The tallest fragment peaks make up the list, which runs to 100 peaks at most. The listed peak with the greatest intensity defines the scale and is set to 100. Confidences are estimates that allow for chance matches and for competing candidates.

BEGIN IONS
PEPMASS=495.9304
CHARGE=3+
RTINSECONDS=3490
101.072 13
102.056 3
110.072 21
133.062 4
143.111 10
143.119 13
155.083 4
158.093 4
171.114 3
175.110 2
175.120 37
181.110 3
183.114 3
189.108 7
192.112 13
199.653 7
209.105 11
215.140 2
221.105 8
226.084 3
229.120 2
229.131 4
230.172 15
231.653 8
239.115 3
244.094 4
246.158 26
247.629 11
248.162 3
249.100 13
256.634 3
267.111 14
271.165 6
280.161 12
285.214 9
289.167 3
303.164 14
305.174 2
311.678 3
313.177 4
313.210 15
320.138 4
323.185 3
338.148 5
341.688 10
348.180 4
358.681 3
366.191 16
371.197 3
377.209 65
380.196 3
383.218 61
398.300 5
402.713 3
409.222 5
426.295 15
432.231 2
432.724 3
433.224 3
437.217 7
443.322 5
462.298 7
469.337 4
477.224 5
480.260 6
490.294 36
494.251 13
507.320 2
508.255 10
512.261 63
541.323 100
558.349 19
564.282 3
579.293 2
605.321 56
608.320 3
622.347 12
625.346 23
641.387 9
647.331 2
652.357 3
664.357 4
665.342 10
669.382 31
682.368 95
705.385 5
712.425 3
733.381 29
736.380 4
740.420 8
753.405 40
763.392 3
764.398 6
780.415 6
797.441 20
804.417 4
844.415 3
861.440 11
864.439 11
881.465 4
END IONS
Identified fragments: 175.120 is y1, 246.158 is y2, 383.218 is y3, 192.112 is y3++, 512.261 is y4, 256.634 is y4++, 625.346 is y5, 313.177 is y5++, 682.368 is y6, 341.688 is y6++, 753.405 is y7, 881.465 is y8, 377.209 is b1, 490.294 is b2, 605.321 is b3, 733.381 is b4, 804.417 is b5, 861.440 is b6, 158.093 is y1-NH3, 229.131 is y2-NH3, 366.191 is y3-NH3, 494.251 is y4-H2O, 247.629 is y4-H2O++, 608.320 is y5-NH3, 664.357 is y6-H2O, 665.342 is y6-NH3, 736.380 is y7-NH3, 864.439 is y8-NH3, 432.231 is y8-H2O++, 432.724 is y8-NH3++, 426.295 is b2-CH4SO, 541.323 is b3-CH4SO, 669.382 is b4-CH4SO, 740.420 is b5-CH4SO, 797.441 is b6-CH4SO, 844.415 is b6-NH3, 647.331 is b10-H2O++, 462.298 is a2, 705.385 is a4, 143.119 is int. GL-CO, 171.114 is int. GL, 181.110 is int. HA-CO, 209.105 is int. HA, 229.120 is int. LD, 239.115 is int. EH-CO, 244.094 is int. DQ, 249.100 is int. EH-H2O, 267.111 is int. EH, 320.138 is int. EHA-H2O, 338.148 is int. EHA, 371.197 is int. AGLE, 380.196 is int. LEH, 437.217 is int. GLEH, 101.072 is Q immonium, 102.056 is E immonium, 110.072 is H immonium, 230.172 is tag ion, 433.224 is y8-NH3++ isotope
Top candidate: (+229.16)-M(+15.99)LDQAGLEHAR
ID confidence: 0.99
Next best: -
Modified residues: a TMT 6/10/11-plex tag on the N-terminus and oxidation on M1
Precursor mass error: +5.7 ppm
Matched intensity: 80%
Backbone bonds with an ion: 10 of 10
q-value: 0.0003
Source protein: Nicotinate phosphoribosyltransferase (Dhaf_0797, B8FWX4)
Order taken from the database: none

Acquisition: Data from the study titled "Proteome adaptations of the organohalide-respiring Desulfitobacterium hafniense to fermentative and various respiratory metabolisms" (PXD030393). In terms of species, the sample is from Desulfitobacterium hafniense DCB-2. Sample details: strain: DCB-2; material: cells; extract: OFF-Gel peptide fraction; fraction: 05. The protease here was trypsin. The spectra come from Orbitrap Fusion Lumos, and fragmentation was by HCD.